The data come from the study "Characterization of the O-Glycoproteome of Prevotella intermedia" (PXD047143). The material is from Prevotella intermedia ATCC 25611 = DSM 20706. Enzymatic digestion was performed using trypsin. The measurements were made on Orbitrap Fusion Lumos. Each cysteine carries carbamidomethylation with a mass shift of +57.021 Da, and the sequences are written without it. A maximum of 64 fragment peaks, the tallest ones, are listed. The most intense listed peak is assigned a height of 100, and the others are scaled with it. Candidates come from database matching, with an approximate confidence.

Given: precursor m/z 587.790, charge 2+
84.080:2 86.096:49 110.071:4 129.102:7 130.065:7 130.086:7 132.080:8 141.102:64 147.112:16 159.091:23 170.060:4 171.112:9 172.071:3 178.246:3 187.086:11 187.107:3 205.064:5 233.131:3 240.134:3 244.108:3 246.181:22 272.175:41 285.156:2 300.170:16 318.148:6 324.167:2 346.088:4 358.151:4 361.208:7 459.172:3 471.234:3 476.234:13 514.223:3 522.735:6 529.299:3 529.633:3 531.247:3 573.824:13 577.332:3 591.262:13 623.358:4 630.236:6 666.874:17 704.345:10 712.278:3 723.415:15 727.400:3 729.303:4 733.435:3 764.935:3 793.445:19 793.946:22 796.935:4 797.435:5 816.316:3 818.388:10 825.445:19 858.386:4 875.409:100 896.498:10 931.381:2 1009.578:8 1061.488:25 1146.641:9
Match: IWGNIDDDVK
P(correct): 99%
Also possible: none close
Elemental formula: C52H79N13O18; Explained intensity: 56%; Backbone bonds with an ion: 9 of 9; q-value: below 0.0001; Neutral mass: 1173.565 Da; Residues whose order the peaks leave open: none
Labelled peaks:
84.080: imm(K-NH3)
86.096: imm(L/I)
129.102: y1-H2O
130.086: y1-NH3
147.112: y1
159.091: imm(W)
172.071: int GN
244.108: int WG
246.181: y2
272.175: a2
285.156: int GNI
300.170: b2
346.088: int DDD
358.151: int WGN
361.208: y3
459.172: int IDDD
471.234: b4
476.234: y4
522.735: y9-NH3 2+
531.247: y9 2+
591.262: y5
704.345: y6
818.388: y7
858.386: y8-NH3
875.409: y8
1061.488: y9
Looks chimeric with: IGM[Oxidation]ISVHLYRPFSVK (3+, m/z 588.33): b2 171.112, b3 318.148, y5 577.332, y6 733.435, y7 896.498, y8 1009.578, y9 1146.641